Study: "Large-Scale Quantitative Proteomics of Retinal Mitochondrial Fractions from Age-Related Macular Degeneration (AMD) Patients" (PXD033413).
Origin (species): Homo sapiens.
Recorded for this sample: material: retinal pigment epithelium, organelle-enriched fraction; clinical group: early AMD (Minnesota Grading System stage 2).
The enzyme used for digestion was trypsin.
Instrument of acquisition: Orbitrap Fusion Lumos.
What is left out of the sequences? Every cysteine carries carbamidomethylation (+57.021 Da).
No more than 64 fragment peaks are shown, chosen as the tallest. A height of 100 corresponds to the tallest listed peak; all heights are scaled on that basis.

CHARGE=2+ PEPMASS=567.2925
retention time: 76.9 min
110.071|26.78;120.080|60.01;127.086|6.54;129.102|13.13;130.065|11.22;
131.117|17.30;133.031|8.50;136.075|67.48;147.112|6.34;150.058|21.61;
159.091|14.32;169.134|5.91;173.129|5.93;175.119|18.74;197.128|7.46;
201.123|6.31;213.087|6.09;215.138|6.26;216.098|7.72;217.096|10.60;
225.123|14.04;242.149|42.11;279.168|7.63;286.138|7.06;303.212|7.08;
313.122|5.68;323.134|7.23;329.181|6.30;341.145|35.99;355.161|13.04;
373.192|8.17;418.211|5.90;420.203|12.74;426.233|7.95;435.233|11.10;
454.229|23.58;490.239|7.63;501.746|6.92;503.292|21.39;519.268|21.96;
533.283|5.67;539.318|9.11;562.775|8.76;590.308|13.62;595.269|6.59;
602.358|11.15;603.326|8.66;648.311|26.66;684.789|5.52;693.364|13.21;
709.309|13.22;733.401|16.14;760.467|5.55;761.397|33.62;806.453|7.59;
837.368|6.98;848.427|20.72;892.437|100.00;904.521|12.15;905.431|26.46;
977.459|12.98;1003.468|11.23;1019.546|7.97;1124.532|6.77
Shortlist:
  LQMLEALCR (99%)
Modified residues: only the fixed ones
Molecular formula: C47H84N14O14S2
Theoretical neutral mass: 1132.5733 Da
Precursor mass error: -2.5 ppm
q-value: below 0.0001
Protein: Xylosyl- and glucuronyltransferase LARGE2 (LARGE2, Q8N3Y3)
Location: 443-451
Organism: Homo sapiens
Precursor neutral mass: 1132.570 Da
Order taken from the database: L1-Q2, A6-C8
Ion assignments:
110.071|26.78 [unassigned];120.080|60.01 [unassigned];127.086|6.54 [unassigned];129.102|13.13 [unassigned];130.065|11.22 [unassigned];
131.117|17.30 [unassigned];133.031|8.50 [unassigned];136.075|67.48 [unassigned];147.112|6.34 [unassigned];150.058|21.61 [unassigned];
159.091|14.32 [unassigned];169.134|5.91 [unassigned];173.129|5.93 [unassigned];175.119|18.74 [y1];197.128|7.46 [unassigned];
201.123|6.31 [unassigned];213.087|6.09 [unassigned];215.138|6.26 [unassigned];216.098|7.72 [unassigned];217.096|10.60 [unassigned];
225.123|14.04 [b2-NH3];242.149|42.11 [b2];279.168|7.63 [unassigned];286.138|7.06 [unassigned];303.212|7.08 [unassigned];
313.122|5.68 [unassigned];323.134|7.23 [unassigned];329.181|6.30 [unassigned];341.145|35.99 [unassigned];355.161|13.04 [unassigned];
373.192|8.17 [b3];418.211|5.90 [unassigned];420.203|12.74 [unassigned];426.233|7.95 [unassigned];435.233|11.10 [unassigned];
454.229|23.58 [unassigned];490.239|7.63 [unassigned];501.746|6.92 [y8-H2O^2];503.292|21.39 [unassigned];519.268|21.96 [y4];
533.283|5.67 [unassigned];539.318|9.11 [unassigned];562.775|8.76 [unassigned];590.308|13.62 [unassigned];595.269|6.59 [unassigned];
602.358|11.15 [unassigned];603.326|8.66 [unassigned];648.311|26.66 [y5];684.789|5.52 [unassigned];693.364|13.21 [unassigned];
709.309|13.22 [unassigned];733.401|16.14 [unassigned];760.467|5.55 [unassigned];761.397|33.62 [y6];806.453|7.59 [unassigned];
837.368|6.98 [unassigned];848.427|20.72 [unassigned];892.437|100.00 [y7];904.521|12.15 [unassigned];905.431|26.46 [unassigned];
977.459|12.98 [unassigned];1003.468|11.23 [y8-NH3];1019.546|7.97 [unassigned];1124.532|6.77 [unassigned]